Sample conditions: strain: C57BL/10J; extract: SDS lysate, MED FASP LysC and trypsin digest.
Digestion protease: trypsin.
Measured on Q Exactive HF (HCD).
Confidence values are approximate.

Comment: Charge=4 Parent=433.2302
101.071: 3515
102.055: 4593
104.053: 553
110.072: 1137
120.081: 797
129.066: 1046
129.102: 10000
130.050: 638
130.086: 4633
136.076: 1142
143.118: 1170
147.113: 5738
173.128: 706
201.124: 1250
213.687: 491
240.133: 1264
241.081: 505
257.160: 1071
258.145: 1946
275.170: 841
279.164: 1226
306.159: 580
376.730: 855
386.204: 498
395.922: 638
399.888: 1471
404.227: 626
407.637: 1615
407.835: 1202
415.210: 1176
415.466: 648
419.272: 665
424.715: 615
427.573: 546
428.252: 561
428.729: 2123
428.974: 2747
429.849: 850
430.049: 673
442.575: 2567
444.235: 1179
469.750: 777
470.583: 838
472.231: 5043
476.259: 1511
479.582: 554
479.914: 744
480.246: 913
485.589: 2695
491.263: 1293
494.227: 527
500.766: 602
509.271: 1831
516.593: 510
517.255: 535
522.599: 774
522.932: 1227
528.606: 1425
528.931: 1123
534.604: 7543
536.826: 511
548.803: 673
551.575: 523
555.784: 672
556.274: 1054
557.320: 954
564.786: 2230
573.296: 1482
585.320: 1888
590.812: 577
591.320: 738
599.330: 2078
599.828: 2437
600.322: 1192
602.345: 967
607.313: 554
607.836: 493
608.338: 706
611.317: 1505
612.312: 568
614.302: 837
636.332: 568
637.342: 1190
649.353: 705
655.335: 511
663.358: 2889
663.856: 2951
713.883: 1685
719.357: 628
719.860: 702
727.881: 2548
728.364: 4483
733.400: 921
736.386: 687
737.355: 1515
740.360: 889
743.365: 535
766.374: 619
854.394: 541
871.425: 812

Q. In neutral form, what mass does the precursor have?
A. 1728.892 Da = 4 × (m/z − 1.00728).

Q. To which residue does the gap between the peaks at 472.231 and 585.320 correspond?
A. The observed gap, 113.089, agrees with the residue mass of leucine or isoleucine (L/I), 113.084.

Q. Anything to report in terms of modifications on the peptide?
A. Yes, it has cyclisation to pyroglutamate on the N-terminus.

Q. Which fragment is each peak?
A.
129.102  y1-H2O
147.113  y1
472.231  b4
130.086  y1-NH3
102.055  E immonium
728.364  b12++
101.071  Q immonium
663.856  b11++
428.974  precursor-NH3++++
727.881  y12-NH3++
599.828  b10++
564.786  y9-NH3++
428.729  precursor-H2O++++
258.145  y2-NH3
585.320  b5
509.271  y8++
573.296  y9++
528.606  b13+++
491.263  y12+++
444.235  a4
415.210  b3
257.160  y2-H2O
557.320  a5
275.170  y2
120.081  F immonium
469.750  b8-H2O++
649.353  y11-H2O++
719.860  b12-NH3++
719.357  b12-H2O++
500.766  y8-NH3++
590.812  b10-H2O++
655.335  b11-NH3++
386.204  y3-H2O

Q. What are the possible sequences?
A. (pyro)-QFRGLQSRIEQEQK (almost certain, 99%)

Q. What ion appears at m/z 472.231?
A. The peak at m/z 472.231 belongs to b4, i.e. the first 4 residues (QFRG), charge 1+.